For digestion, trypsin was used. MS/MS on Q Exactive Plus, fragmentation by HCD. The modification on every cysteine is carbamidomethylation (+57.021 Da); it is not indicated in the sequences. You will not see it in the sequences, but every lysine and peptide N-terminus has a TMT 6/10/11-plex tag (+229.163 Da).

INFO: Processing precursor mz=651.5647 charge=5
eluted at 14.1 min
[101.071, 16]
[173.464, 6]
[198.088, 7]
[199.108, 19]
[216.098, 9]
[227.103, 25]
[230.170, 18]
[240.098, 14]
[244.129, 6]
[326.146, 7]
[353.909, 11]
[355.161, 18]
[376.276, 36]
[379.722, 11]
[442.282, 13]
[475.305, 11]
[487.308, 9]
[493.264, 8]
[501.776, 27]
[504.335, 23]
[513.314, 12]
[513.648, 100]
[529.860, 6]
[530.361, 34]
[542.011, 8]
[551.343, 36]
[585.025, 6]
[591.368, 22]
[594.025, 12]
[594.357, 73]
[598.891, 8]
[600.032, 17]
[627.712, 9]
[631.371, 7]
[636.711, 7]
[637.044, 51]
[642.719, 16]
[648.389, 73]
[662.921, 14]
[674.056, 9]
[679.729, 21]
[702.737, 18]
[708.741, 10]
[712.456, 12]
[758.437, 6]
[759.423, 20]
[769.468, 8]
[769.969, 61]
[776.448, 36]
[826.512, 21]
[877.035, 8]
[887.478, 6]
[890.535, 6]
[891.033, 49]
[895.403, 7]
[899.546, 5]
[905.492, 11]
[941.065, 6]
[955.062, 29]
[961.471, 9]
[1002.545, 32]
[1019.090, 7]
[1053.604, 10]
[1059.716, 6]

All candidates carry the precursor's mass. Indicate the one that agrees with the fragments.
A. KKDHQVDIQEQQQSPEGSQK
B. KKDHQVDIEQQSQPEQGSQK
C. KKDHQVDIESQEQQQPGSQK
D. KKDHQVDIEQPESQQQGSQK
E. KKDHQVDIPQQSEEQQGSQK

B, sequence KKDHQVDIEQQSQPEQGSQK. How many b and y ions does each candidate match? 22 for A, 27 for B, 18 for C, 21 for D and 17 for E.

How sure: secure
Fragment assignments: {"immonium Q": 101.071, "int(QS-18)": 198.088, "int(PE-28)": 199.108, "int(QS)": 216.098, "int(PE)": 227.103, "tag ion": 230.170, "b3^3": 353.909, "int(QPE)": 355.161, "y1": 376.276, "y5-18^2": 379.722, "b5^3": 442.282, "b6^3": 475.305, "y2-17": 487.308, "y7-17^2": 493.264, "y7^2": 501.776, "y2": 504.335, "b7^3": 513.648, "b3^2": 530.361, "b8^3": 551.343, "y3": 591.368, "b9^3": 594.357, "b4^2": 598.891, "b10^3": 637.044, "y4": 648.389, "b5^2": 662.921, "b11^3": 679.729, "b12^3": 708.741, "b6^2": 712.456, "y5-18": 758.437, "y5-17": 759.423, "b7^2": 769.969, "y5": 776.448, "b8^2": 826.512, "y6-18": 887.478, "b9^2": 891.033, "y6": 905.492, "b10^2": 955.062, "y7": 1002.545, "b11^2": 1019.090, "b12-18^2": 1053.604, "b3": 1059.716}